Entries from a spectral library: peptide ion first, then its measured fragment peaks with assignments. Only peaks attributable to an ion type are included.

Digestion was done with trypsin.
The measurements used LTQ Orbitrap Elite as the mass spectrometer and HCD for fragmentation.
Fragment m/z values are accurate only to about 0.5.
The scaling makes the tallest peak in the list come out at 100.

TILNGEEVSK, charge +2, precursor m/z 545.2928
147.14 5 y1
187.12 100 a2
215.17 36 b2
234.11 5 y2
300.16 3 a3
328.27 2 b3
333.21 13 y3
438.31 3 y8++
462.28 4 y4
499.36 2 b5
591.26 3 y5
648.38 13 y6
649.37 4 y6 isotope
745.38 4 y7-NH3
746.33 2 y7-NH3 isotope
762.41 28 y7
763.40 10 y7 isotope
858.51 4 y8-NH3
875.50 70 y8
876.43 27 y8 isotope
Assignment confidence: firm

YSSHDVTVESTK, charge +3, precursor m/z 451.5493
129.06 13 y1-H2O
136.06 100 imm(Y)
147.12 17 y1
223.18 7 a2
248.21 7 y2
251.14 5 b2
295.61 7 b5++
335.20 14 y3
446.19 8 y4-H2O
464.28 21 y4
508.32 25 y9++
551.90 13 y10++
563.33 16 y5
564.30 5 y5 isotope
590.23 8 b5
595.32 23 y11++
664.37 17 y6
665.32 5 y6 isotope
689.32 4 b6
763.45 7 y7
772.38 4 b7-H2O
790.35 5 b7
878.52 12 y8
Assignment confidence: firm

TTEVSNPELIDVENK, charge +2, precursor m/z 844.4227
147.12 11 y1
175.05 15 a2
185.10 28 b2-H2O
203.09 17 b2
261.10 18 y2
314.16 44 b3-H2O
332.15 36 b3
372.19 9 y3-H2O
390.18 11 y3
403.36 10 a4
413.21 11 b4-H2O
431.25 18 b4
480.27 8 y8++
489.27 17 y4
528.84 12 y9++
587.33 7 y5-NH3
604.35 38 y5
605.45 11 y5 isotope
614.24 9 b6-H2O
717.47 23 y6
718.39 8 y6 isotope
830.49 9 y7
959.66 8 y8
1056.61 100 y9
1057.60 52 y9 isotope
1170.67 25 y10
1171.74 9 y10 isotope
1257.78 55 y11
1258.70 26 y11 isotope
1356.71 10 y12
Assignment confidence: firm

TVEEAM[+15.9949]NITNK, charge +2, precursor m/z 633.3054
129.09 7 y1-H2O
147.09 4 y1
173.12 100 a2
201.09 37 b2
243.16 3 y2-H2O
261.16 6 y2
312.17 3 b3-H2O
330.19 11 b3
362.20 18 y3
363.19 2 y3 isotope
404.43 4 y7++
459.24 6 b4
475.33 4 y4
533.39 6 y9++
583.02 2 y10++
589.33 10 y5
590.34 2 y5 isotope
624.49 2 precursor-H2O++
736.42 10 y6
737.40 2 y6 isotope
807.45 16 y7
808.40 7 y7 isotope
904.47 2 b8
919.48 2 y8-NH3
936.54 18 y8
937.52 7 y8 isotope
1047.54 5 y9-H2O
1065.57 55 y9
1066.59 24 y9 isotope
Assignment confidence: firm

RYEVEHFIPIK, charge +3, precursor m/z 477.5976
129.13 39 a1 or y1-H2O
147.09 46 y1
260.15 9 y2
320.27 7 b2
357.26 26 y3
378.01 10 y6++
407.83 100 b6++
442.23 8 y7++
470.23 9 y4
471.92 21 precursor-H2O+++
481.40 95 b7++
537.68 36 b8++
548.29 12 b4
586.47 13 b9++
617.36 8 y5
677.33 36 b5
678.37 11 b5 isotope
814.50 21 b6
961.44 8 b7
1074.64 11 b8
Assignment confidence: firm